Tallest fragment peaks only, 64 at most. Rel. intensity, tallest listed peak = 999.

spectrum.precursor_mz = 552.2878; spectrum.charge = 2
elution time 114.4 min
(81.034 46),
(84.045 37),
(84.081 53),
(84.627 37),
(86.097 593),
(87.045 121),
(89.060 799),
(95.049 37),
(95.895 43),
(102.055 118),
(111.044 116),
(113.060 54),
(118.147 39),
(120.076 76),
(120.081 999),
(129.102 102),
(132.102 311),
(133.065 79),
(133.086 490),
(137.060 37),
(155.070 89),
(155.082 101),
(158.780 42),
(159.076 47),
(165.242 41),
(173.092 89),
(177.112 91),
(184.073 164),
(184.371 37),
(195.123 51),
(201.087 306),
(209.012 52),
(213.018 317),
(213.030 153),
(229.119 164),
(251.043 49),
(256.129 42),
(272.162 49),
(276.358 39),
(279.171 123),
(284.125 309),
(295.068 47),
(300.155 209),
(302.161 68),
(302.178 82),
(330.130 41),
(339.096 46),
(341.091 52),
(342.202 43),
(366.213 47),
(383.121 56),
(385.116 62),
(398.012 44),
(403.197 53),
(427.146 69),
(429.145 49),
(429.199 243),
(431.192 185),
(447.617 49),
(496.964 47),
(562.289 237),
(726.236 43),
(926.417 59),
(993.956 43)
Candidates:
  AEVEIPGEFL: very high, 99%
Calculated monoisotopic mass: 1102.5546 Da; Backbone bonds with an ion: 6 of 9; From protein: Transformation/transcription domain-associated protein (TRRAP, Q9Y4A5); Location: 3476-3485; Order taken from the database: A1-E2, P6-E8
Labelled peaks: imm. F 120.081; imm. L/I 86.097; y1 132.102; internal PGE 284.125; b2 201.087; b4 429.199; y5 562.289; b3 300.155; internal PGEF 431.192; y2 279.171; imm. E 102.055; a2 173.092; a3 272.162; internal VEI 342.202; imm. E-18 84.045

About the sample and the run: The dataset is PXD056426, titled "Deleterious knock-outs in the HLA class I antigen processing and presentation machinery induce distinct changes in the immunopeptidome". Sampled organism(s): Homo sapiens. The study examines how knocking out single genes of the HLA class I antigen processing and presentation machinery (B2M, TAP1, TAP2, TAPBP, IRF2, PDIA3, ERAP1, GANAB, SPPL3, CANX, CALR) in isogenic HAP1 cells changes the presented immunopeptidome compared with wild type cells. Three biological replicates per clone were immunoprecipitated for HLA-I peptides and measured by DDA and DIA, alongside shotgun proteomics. Sample conditions: strain: HAP1; material: cultured cells; extract: HLA class I immunopeptides (W6/32 immunoprecipitation). Digestion protocol: none (no protease). The mass spectrometer used was Q Exactive HF, with HCD as the fragmentation method.